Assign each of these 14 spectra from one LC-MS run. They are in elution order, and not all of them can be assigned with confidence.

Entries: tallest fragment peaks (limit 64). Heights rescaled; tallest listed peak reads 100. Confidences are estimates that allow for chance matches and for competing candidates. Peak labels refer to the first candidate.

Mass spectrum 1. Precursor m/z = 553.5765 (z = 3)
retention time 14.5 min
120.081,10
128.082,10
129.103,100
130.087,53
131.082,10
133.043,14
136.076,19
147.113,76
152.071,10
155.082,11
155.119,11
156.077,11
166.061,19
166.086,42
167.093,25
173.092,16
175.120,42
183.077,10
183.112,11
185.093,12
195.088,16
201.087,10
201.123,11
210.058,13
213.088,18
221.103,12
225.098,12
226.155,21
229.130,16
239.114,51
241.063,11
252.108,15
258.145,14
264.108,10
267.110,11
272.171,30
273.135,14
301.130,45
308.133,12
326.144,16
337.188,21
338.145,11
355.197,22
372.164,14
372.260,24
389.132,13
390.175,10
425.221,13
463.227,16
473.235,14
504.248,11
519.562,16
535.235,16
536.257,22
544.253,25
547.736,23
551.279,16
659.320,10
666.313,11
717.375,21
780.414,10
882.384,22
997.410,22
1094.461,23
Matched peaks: y1-H2O 129.103, y1-NH3 130.087, imm. Y 136.076, y1 147.113, b2-H2O 221.103, b2 239.114, b3-H2O 308.133, b3 326.144, int EDSG 389.132, y14^3 519.562, y10^2 547.736, y5 551.279, y6 666.313, y8 882.384, y9 997.410, y10 1094.461
Candidate sequences:
  THSTHPDSEDSGPYK selected as M+1, firm
Calculated mass: 1656.7016 Da | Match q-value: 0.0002 | Order not fixed by the main ion series: T4-H5, S8-E9, S11-Y14

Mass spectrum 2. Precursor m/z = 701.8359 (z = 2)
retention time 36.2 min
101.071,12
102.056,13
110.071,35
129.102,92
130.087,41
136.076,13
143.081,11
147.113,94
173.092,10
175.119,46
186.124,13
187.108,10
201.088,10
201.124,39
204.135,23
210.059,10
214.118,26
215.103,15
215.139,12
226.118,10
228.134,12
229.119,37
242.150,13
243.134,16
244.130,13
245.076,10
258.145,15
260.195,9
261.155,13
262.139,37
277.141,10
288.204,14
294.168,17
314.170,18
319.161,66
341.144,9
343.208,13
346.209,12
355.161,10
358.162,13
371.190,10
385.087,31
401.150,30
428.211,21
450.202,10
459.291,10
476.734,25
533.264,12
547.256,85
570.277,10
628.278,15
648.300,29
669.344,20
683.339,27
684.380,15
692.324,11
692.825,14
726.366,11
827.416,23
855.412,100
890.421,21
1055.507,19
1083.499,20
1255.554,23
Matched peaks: imm. E 102.056, imm. H 110.071, y1-H2O 129.102, y1-NH3 130.087, y1 147.113, y2-H2O 244.130, y2 262.139, b2-NH3 277.141, b2 294.168, y3 319.161, y7-H2O^2 358.162, int PMGD 401.150, b7^2 428.211, y4 450.202, b8^2 476.734, y5 547.256, b4 570.277, b11^2 628.278, b5 669.344, prec-H2O^2 692.324, prec-NH3^2 692.825, b6 726.366, a7 827.416, b7 855.412, a9 1055.507, b9 1083.499, b11 1255.554
Candidate sequences:
  HREFVGEPMGDK selected as M+1, firm
Calculated mass: 1400.6507 Da | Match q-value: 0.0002 | Order not fixed by the main ion series: H1-R2, E3-F4

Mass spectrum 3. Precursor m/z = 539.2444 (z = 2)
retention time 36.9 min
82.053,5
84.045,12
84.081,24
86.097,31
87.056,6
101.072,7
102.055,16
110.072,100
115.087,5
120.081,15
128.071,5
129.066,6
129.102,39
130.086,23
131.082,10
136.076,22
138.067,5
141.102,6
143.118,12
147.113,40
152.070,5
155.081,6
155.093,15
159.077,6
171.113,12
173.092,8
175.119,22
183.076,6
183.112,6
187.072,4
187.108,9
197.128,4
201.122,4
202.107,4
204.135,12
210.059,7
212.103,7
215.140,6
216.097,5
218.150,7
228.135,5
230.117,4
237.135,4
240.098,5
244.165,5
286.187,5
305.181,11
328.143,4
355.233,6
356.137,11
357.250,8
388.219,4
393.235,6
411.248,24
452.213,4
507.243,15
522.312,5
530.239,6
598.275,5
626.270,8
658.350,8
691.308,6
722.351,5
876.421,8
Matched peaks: imm. K-NH3 84.081, imm. H 110.072, y1-H2O 129.102, y1-NH3 130.086, y1 147.113, y2-NH3 201.122, y2 218.150, y3 305.181, a2 328.143, b2 356.137, y4-CH4SO 388.219, y4 452.213, prec-CH4SO^2 507.243, prec-H2O^2 530.239, a6 598.275, b6 626.270, y8-CH4SO 658.350, y8 722.351, y9-CH4SO 876.421
Candidate sequences:
  HW[Dioxidation]GGGVM[Oxidation]SAK, good
Calculated mass: 1076.4709 Da | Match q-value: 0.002 | Order not fixed by the main ion series: H1-W2, G3-V6

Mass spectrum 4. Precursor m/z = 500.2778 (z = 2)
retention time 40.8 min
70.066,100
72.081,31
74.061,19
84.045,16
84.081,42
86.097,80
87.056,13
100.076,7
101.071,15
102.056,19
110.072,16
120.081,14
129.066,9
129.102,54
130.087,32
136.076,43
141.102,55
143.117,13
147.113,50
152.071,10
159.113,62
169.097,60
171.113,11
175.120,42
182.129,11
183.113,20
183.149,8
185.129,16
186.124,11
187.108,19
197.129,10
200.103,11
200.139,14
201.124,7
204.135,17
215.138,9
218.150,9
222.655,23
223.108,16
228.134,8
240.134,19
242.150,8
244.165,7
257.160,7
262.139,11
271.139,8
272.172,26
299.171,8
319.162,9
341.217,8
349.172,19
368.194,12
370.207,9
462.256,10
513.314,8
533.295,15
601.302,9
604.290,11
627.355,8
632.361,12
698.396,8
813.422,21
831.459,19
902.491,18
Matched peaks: imm. P 70.066, imm. V 72.081, imm. Q-NH3 84.045, imm. K-NH3 84.081, imm. L/I 86.097, imm. Q 101.071, y1-H2O 129.102, y1-NH3 130.087, a2 141.102, int VA-CO 143.117, y1 147.113, b2 169.097, int VA 171.113, int LS-H2O 183.113, int AL 185.129, int AQ 200.103, int QV-CO 200.139, int LS 201.124, int QV 228.134, b3 240.134, y2 262.139, int AAQ 271.139, int AQV 299.171, y3 349.172, b4 368.194, int AAQV 370.207, y4 462.256, y5 533.295, y6 632.361, y8 831.459, y9 902.491
Candidate sequences:
  PAAQVALSDK, firm
Calculated mass: 998.5397 Da | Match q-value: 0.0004 | Order not fixed by the main ion series: none

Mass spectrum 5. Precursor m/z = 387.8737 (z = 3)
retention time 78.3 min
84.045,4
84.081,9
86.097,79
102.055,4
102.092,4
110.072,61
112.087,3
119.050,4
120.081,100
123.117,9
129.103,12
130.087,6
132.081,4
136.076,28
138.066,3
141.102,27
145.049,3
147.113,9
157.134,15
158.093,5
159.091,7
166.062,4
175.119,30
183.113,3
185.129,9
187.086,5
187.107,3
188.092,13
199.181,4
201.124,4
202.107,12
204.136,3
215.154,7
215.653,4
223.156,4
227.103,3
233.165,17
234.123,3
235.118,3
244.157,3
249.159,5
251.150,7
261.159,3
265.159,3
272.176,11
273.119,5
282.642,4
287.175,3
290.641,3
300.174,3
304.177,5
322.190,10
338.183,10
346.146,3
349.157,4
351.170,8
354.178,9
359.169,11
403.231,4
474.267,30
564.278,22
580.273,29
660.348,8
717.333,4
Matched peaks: imm. E-H2O 84.045, imm. L/I 86.097, imm. E 102.055, imm. H 110.072, imm. R-NH3 112.087, imm. F 120.081, imm. Y 136.076, int LA-CO 157.134, y1-NH3 158.093, y1 175.119, int LA 185.129, int LH-CO 223.156, a2 233.165, int LH 251.150, b2 261.159, y4^2 290.641, int ALH 322.190, y2 338.183, y5^2 359.169, y4 580.273, y5 717.333
Candidate sequences:
  FLALHP[Oxidation]EYR, speculative
  FLALH[Oxidation]PEYR, speculative

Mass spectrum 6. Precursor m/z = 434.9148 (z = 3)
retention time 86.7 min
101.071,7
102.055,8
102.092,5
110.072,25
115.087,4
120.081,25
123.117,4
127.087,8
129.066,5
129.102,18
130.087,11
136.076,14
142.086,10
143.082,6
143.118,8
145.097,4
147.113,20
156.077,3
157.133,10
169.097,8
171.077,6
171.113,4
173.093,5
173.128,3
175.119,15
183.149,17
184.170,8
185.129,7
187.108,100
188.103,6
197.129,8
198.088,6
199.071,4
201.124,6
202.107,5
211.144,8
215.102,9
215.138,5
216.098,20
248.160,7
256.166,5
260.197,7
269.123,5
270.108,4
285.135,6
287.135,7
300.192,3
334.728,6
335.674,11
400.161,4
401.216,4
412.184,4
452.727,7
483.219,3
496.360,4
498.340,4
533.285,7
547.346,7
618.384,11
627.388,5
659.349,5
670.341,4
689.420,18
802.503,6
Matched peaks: y1-H2O 129.102, y1-NH3 130.087, y1 147.113, a2 187.108, b2 215.102, y2 248.160, int AIA 256.166, int NTA-H2O 269.123, int NTA 287.135, b4-H2O 412.184, b5-H2O 483.219, y4 547.346, y5 618.384, y6 689.420, y7 802.503
Candidate sequences:
  DVNTAIAAIK[Carboxymethyl]TK, fair

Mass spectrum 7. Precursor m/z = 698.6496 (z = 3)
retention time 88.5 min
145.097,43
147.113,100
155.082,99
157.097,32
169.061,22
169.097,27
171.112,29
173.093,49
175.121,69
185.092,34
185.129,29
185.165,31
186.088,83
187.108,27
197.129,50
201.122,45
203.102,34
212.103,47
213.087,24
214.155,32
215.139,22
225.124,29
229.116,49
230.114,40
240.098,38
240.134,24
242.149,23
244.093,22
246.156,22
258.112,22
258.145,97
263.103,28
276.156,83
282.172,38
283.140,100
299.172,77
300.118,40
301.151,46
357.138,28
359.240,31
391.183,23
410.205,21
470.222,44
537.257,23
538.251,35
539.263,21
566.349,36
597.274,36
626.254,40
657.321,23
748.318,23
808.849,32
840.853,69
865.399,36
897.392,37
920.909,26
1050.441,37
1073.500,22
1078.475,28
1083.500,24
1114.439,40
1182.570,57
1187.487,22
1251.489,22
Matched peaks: a2 145.097, y1 147.113, b2-H2O 155.082, b2 173.093, y2-H2O 258.145, y2 276.156, b3-H2O 283.140, int QIG 299.172, b3 301.151, y3 391.183, y4 538.251, y10^2 626.254, y12^2 748.318, y14^2 840.853, y15-CH4SO^2 865.399, y15^2 897.392, y9-CH4SO 1050.441, y9 1114.439, y10 1251.489
Candidate sequences:
  ATQIGQIMHGM[Oxidation]EQDFDEK, firm
Calculated mass: 2092.9194 Da | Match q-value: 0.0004 | Order not fixed by the main ion series: A1-T2, G5-Q6, I7-M8, G10-D14

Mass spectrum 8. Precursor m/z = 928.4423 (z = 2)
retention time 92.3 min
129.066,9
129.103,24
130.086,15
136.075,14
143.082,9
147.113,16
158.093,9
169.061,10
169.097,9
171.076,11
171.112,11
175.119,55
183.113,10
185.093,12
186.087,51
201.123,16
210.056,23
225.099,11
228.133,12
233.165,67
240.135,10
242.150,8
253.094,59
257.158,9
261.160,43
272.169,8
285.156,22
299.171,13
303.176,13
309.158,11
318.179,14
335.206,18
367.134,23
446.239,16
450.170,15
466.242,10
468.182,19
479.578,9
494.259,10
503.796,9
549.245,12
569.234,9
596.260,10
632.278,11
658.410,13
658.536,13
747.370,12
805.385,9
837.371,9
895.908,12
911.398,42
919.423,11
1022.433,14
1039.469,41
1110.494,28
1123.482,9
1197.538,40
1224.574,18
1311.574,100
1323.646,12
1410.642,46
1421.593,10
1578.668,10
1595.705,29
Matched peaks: imm. Y 136.075, y1-NH3 158.093, int IG 171.112, y1 175.119, int GQ 186.087, int QV 228.133, a2 233.165, b2 261.160, int GQV 285.156, int IGQ 299.171, y2 303.176, b3 318.179, b4 446.239, y3 466.242, y6-NH3 837.371, y7 911.398, prec-H2O^2 919.423, y8-NH3 1022.433, y8 1039.469, y9 1110.494, y10 1197.538, y11 1311.574, y12 1410.642, y14-NH3 1578.668, y14 1595.705
Candidate sequences:
  FIGQVNSAQGN[Deamidated]C[Carbamidomethyl]LYQR, good
Calculated mass: 1854.8683 Da | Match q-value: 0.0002 | Order not fixed by the main ion series: F1-I2, G10-L13

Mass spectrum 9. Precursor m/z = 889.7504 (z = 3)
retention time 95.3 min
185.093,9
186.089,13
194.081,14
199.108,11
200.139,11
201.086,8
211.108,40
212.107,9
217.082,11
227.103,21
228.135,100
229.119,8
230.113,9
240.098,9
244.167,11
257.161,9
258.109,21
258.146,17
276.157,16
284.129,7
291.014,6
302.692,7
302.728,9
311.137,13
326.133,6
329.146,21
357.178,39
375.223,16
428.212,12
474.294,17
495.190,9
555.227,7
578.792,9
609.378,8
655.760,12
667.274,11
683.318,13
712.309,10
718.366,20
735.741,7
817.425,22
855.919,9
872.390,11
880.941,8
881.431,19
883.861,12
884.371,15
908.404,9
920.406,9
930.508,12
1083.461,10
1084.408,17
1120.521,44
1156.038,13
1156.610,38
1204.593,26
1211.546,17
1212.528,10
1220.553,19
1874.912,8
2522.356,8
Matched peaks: int PS 185.093, int EP-CO 199.108, a2 200.139, int EA 201.086, b2-NH3 211.108, int SE 217.082, int EP 227.103, b2 228.135, int VE 229.119, int QE-CO 230.113, int QE-H2O 240.098, int QE 258.109, y2-H2O 258.146, y2 276.157, int QEA-H2O 311.137, int QEA 329.146, b3 357.178, y3 375.223, b4 428.212, y4 474.294, int PSSEEH 667.274, y6 718.366, y7 817.425, y15^2 855.919, y8 930.508, y20^2 1120.521, y21^2 1156.038, y10 1156.610, y22-H2O^2 1211.546, y22^2 1220.553
Candidate sequences:
  VQEAPSSEEHNSSEPEIVEDVVEK, good
Calculated mass: 2666.2195 Da | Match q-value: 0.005 | Order not fixed by the main ion series: V1-Q2, P5-E9, H10-E14, P15-E16, E19-D20, E23-K24

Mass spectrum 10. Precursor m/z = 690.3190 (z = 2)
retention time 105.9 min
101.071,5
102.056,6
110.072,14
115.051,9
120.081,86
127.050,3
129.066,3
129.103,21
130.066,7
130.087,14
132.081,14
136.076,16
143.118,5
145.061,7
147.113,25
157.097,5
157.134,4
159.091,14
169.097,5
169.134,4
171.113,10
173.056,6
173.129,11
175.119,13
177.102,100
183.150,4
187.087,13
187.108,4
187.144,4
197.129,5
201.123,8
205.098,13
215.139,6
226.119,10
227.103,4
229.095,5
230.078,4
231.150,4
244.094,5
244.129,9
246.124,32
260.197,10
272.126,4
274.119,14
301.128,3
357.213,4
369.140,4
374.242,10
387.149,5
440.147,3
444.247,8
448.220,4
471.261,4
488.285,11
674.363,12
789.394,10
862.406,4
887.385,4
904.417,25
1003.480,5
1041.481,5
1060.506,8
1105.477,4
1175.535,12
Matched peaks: imm. F 120.081, y1-H2O 129.103, y1-NH3 130.087, int N[Deamidated]G-CO 145.061, y1 147.113, int GV 157.097, imm. W 159.091, int N[Deamidated]G 173.056, a2 177.102, b2-H2O 187.087, b2 205.098, int NN 229.095, y2 260.197, int N[Deamidated]GV 272.126, int WN 301.128, y3-NH3 357.213, y3 374.242, int N[Deamidated]GVD 387.149, y4-NH3 471.261, y4 488.285, y5 674.363, y6 789.394, y7-NH3 887.385, y7 904.417, y8 1003.480, y9 1060.506, y10 1175.535
Candidate sequences:
  GFN[Deamidated]GVDDWNNLK, good
Calculated mass: 1378.6153 Da | Order not fixed by the main ion series: G1-F2

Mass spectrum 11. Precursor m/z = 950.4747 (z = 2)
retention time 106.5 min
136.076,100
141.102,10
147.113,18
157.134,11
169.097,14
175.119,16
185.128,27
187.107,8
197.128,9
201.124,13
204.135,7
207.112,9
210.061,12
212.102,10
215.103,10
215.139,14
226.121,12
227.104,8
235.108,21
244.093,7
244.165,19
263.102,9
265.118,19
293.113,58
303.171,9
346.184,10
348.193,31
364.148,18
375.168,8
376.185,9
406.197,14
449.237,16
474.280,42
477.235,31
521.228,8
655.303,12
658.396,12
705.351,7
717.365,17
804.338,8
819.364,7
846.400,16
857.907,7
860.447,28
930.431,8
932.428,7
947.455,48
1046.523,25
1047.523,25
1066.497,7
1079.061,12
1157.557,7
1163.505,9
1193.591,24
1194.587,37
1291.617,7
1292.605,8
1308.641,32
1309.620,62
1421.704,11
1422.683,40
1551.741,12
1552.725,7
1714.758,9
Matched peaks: imm. Y 136.076, y1 147.113, a2 157.134, b2 185.128, int VT 201.124, int AY-CO 207.112, int AY 235.108, int QD 244.093, int DF 263.102, int YE-CO 265.118, int YE 293.113, b3 348.193, int AYE 364.148, int IDF 376.185, int YEI 406.197, a4 449.237, y4 474.280, b4 477.235, int YEID 521.228, b6 705.351, y6 717.365, y7 846.400, y8-NH3 930.431, y8 947.455, y9 1046.523, y9+i 1047.523, y10 1193.591, y10+i 1194.587, b11-H2O 1291.617, b11-NH3 1292.605, b11 1309.620, y12 1421.704
Candidate sequences:
  LAYEIDFVTEQDGNRK selected as M+2, firm
Calculated mass: 1896.9218 Da | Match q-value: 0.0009 | Order not fixed by the main ion series: L1-A2, I5-D6, G13-R15

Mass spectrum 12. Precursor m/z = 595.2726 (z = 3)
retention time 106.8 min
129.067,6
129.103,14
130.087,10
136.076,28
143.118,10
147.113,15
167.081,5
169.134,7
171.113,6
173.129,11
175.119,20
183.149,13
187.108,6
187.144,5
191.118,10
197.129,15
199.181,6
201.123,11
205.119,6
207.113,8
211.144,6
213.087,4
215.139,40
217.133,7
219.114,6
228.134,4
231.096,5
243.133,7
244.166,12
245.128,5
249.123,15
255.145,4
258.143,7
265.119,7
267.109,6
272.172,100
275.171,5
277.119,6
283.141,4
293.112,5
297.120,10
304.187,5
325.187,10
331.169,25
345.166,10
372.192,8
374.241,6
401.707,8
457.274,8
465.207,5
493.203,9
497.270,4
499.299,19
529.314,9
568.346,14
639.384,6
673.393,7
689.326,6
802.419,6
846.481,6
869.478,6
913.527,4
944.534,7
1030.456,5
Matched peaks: imm. Y 136.076, y1 175.119, a2 215.139, b2 243.133, y2-NH3 255.145, y2 272.172, b3-H2O 372.192, y7^2 465.207, y8 1030.456
Candidate sequences:
  EIFAYETFEEHDPR selected as M+1, fair

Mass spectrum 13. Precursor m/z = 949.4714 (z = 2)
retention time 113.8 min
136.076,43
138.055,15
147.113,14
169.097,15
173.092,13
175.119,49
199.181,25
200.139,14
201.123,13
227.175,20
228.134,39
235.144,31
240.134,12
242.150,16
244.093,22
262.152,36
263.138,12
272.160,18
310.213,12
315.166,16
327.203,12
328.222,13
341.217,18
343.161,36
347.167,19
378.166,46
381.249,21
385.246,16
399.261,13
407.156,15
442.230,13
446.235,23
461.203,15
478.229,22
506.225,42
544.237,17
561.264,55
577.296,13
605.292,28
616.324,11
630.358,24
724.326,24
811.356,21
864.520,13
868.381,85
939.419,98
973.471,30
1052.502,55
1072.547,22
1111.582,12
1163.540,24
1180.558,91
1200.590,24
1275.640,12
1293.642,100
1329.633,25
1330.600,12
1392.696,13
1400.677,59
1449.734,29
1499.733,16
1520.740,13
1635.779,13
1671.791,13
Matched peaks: imm. Y 136.076, y1 175.119, int AGV 228.134, a2 235.144, int IQ 242.150, int DAG 244.093, y2 262.152, b2 263.138, int VIQ 341.217, int DAGV 343.161, b3 378.166, int YDAG 407.156, y9-H2O^2 461.203, a5 478.229, b5 506.225, y5-NH3 544.237, y5 561.264, a6 577.296, b6 605.292, y6 724.326, y7 811.356, y8 868.381, y9 939.419, y10 1052.502, y11-NH3 1163.540, y11 1180.558, y12-H2O 1275.640, y12 1293.642, y14 1449.734
Candidate sequences:
  VYDAGVIQLAGSYP[Oxidation]GESR, fair

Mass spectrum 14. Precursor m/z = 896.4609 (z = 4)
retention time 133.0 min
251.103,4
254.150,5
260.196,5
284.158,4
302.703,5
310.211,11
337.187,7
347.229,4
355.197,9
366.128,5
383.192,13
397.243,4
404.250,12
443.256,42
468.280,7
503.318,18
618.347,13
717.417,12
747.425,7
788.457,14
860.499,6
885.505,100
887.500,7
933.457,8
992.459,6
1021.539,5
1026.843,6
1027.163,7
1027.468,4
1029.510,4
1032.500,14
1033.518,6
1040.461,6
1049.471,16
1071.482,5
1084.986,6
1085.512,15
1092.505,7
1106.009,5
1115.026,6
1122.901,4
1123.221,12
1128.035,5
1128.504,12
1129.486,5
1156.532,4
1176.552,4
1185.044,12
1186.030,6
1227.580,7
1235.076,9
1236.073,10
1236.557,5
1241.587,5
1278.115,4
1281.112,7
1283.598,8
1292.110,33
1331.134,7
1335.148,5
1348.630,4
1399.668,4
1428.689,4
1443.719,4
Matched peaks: y2 260.196, b3-H2O 310.211, y3 347.229, int PAVD 383.192, b4-H2O 397.243, y4 404.250, y9^2 443.256, b5-H2O 468.280, y5 503.318, y6 618.347, y7 717.417, y8 788.457, y9 885.505, y27^3 933.457, b30^3 1026.843, y30^3 1032.500, y33^3 1122.901, b24^2 1235.076, b25-NH3^2 1283.598, b25^2 1292.110, y26^2 1331.134, b26^2 1348.630, y27^2 1399.668
Candidate sequences:
  LTISAPSLHTTTEGDETRDIGSGENIPAVDVGSLK selected as M+2, good
Calculated mass: 3579.7904 Da | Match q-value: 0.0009 | Order not fixed by the main ion series: L1-T2, I3-A5, P6-L8, T10-E24, L34-K35

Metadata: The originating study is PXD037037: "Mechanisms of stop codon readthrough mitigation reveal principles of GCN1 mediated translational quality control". Species listed for the study: Caenorhabditis elegans and Homo sapiens. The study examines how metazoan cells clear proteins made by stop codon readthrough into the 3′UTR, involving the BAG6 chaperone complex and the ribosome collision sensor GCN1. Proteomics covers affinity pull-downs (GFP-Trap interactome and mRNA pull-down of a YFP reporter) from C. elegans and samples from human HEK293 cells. Protease used: trypsin. Which instrument and fragmentation? Q Exactive HF and HCD.